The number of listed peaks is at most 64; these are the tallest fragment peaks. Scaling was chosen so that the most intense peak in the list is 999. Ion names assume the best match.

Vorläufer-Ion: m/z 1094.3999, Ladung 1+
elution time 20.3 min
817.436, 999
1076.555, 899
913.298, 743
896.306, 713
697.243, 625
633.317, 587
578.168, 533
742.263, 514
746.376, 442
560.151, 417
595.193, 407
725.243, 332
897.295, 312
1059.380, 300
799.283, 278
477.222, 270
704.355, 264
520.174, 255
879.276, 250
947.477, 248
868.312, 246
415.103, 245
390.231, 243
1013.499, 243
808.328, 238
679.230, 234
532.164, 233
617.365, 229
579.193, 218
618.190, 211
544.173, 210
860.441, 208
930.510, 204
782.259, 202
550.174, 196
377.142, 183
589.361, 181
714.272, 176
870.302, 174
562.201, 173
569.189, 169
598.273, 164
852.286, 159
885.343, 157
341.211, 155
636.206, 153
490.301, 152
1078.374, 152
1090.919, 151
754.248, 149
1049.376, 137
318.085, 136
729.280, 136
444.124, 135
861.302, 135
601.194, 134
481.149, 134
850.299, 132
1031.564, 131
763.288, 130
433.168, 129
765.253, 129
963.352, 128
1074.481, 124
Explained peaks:
mz,ion
729.280,y6+
481.149,b4+
595.193,b5+ +N
742.263,b6+ +F
799.283,b7+ +G
578.168,b5-NH3+
725.243,b6-NH3+
782.259,b7-NH3+
896.306,b8-NH3+
714.272,a6+
318.085,SDD internal
377.142,DNF internal
897.295,b8-NH3+ 13C
Candidate: YSDDNFGNY
Posterior probability: 0.99
Precursor error: -5.7 ppm; Matched intensity: 24%; Cleavages seen: 5 of 8; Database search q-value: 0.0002; Source protein: Zinc finger CCCH domain-containing protein 6 (ZC3H6, P61129); Neutral mass: 1093.393 Da; Order not shown by the fragments: Y1-D3, N8-Y9

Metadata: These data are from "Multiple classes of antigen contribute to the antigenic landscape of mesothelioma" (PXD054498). Sample: Homo sapiens. Recorded for this sample: material: pleural effusion cells; clinical group: epithelioid malignant pleural mesothelioma; extract: HLA class I peptides (W6/32 immunoprecipitation). Protease treatment was omitted before the peptides were measured. The experiment used Bruker Daltonics timsTOF series as its mass spectrometer.